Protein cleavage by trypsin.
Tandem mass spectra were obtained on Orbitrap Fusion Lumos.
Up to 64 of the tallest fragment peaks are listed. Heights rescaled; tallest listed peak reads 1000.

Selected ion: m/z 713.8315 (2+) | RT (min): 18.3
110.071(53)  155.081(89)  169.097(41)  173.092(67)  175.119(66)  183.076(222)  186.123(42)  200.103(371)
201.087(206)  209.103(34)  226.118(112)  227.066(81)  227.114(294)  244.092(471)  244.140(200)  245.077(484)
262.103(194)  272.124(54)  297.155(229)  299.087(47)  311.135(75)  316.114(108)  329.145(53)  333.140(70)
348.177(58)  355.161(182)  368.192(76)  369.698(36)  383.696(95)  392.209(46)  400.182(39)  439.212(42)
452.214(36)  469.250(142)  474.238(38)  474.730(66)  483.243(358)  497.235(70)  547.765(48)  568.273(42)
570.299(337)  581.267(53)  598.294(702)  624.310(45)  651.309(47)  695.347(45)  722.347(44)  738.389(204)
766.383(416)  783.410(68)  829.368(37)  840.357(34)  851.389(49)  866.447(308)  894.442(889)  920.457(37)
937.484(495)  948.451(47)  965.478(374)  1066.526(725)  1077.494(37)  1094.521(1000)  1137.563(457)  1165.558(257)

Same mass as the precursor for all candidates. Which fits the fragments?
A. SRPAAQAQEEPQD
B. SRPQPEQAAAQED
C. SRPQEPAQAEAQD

C: SRPQEPAQAEAQD.

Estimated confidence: very strong
Fragment matches: 262.103 (y2), 333.140 (y3), 829.368 (y8), 244.140 (b2), 469.250 (b4), 598.294 (b5), 695.347 (b6), 348.177 (b6(2+)), 766.383 (b7), 383.696 (b7(2+)), 894.442 (b8), 965.478 (b9), 483.243 (b9(2+)), 1094.521 (b10), 547.765 (b10(2+)), 1165.558 (b11), 244.092 (y2-H2O), 245.077 (y2-NH3), 316.114 (y3-NH3), 227.114 (b2-NH3), 581.267 (b5-NH3), 439.212 (b8-NH3(2+)), 948.451 (b9-NH3), 474.238 (b9-H2O(2+)), 474.730 (b9-NH3(2+)), 1077.494 (b10-NH3), 570.299 (a5), 738.389 (a7), 866.447 (a8), 937.484 (a9), 1066.526 (a10), 1137.563 (a11), 169.097 (int PA), 173.092 (int AE-CO), 183.076 (int AE-H2O), 200.103 (int AQ), 201.087 (int AE), 226.118 (int PQ), 272.124 (int AEA), 297.155 (int PAQ), 311.135 (int QAE-H2O), 329.145 (int QAE), 355.161 (int PQE), 368.192 (int PAQA), 400.182 (int AQAE), 452.214 (int PQEP), 497.235 (int PAQAE), 568.273 (int PAQAEA), 651.309 (int PQEPAQ)